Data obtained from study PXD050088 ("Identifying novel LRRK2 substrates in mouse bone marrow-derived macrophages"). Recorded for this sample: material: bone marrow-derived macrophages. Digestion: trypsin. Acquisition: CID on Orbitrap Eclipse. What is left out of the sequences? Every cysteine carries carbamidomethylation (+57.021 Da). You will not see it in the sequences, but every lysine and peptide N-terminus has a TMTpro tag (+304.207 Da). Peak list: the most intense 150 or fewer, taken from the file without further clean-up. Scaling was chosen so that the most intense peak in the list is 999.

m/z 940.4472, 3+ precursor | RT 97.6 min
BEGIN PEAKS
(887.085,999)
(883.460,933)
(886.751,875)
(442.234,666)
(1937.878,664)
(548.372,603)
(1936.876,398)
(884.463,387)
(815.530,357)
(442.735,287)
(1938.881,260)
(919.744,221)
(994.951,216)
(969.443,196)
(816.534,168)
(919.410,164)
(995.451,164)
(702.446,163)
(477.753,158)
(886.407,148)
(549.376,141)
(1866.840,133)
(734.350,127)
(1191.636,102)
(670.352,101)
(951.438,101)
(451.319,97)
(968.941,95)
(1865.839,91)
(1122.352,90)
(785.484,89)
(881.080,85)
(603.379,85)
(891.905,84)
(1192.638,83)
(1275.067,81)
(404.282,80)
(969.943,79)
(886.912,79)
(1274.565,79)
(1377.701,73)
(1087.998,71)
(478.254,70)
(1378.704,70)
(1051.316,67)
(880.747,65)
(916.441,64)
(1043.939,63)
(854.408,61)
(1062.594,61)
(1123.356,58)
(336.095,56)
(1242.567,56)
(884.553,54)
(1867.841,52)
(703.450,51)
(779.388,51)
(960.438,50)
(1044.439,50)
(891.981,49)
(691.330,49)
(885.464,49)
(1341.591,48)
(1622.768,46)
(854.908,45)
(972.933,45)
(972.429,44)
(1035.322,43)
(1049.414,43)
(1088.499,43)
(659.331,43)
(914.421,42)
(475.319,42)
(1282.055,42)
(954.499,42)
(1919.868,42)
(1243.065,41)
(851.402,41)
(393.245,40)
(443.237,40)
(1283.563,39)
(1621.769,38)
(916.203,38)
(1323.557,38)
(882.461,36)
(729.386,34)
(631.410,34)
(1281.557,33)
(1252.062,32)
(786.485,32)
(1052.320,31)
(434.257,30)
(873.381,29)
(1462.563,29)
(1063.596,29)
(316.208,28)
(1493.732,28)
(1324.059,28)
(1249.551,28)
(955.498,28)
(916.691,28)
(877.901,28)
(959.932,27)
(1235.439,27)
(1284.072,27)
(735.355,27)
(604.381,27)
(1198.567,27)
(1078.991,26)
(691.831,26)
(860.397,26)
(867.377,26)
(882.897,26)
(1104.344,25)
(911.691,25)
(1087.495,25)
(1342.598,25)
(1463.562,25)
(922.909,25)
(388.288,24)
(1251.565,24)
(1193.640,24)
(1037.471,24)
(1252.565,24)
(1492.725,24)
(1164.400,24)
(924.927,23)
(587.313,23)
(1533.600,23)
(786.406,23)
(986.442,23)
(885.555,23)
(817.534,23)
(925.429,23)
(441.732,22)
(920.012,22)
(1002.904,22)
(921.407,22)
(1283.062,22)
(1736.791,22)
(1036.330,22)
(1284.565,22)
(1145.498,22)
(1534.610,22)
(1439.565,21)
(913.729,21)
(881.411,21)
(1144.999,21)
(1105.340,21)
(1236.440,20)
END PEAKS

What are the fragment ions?
y1 +K = 451.319, y2 +P = 548.372, y3 +T(+79.97) = 729.386, y4 +G = 786.406, y5 +P = 883.460, y5^2+ = 442.234, y6 +A = 954.499, y6^2+ = 477.753, y8 +DE = 1198.567, y15^2+ = 1002.904, b1 +V = 404.282, b2 +A = 475.319, b3 +Q = 603.379, b4 +V = 702.446, b5 +L = 815.530, b7 +SC = 1062.594, b8 +E = 1191.636, b10 +GE = 1377.701, b11 +D = 1492.725, b12 +E = 1621.769, b13 +D = 1736.791, b14 +E = 1865.839, b15 +A = 1936.876, y3-H3PO4 = 631.410, y3-H3PO4^2+ = 316.208, y5-H3PO4 = 785.484, y5-H3PO4^2+ = 393.245, b6-H2O = 884.553, int. PGT(+79.97) = 336.095, y5^2+ iso1 = 442.735, y5^2+ iso2 = 443.237, y6^2+ iso1 = 478.254, y2 iso1 = 549.376, b3 iso1 = 604.381, b4 iso1 = 703.450, y5-H3PO4 iso1 = 786.485, b5 iso1 = 816.534, b5 iso2 = 817.534, y5 iso1 = 884.463, y5 iso2 = 885.464, b6-H2O iso1 = 885.555, y6 iso1 = 955.498, b7 iso1 = 1063.596, b8 iso1 = 1192.638, b8 iso2 = 1193.640, b10 iso1 = 1378.704, b11 iso1 = 1493.732, b12 iso1 = 1622.768, b14 iso1 = 1866.840, b14 iso2 = 1867.841, b15 iso1 = 1937.878, b15 iso2 = 1938.881

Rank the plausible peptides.
VAQVLSCEGEDEDEAPGT(+79.97)PK [almost certain]

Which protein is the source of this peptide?
DNA ligase 1 (Lig1, P37913), residues 60 to 79.

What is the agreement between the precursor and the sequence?
Theoretical m/z = 940.4482, thus error = -1.1 ppm.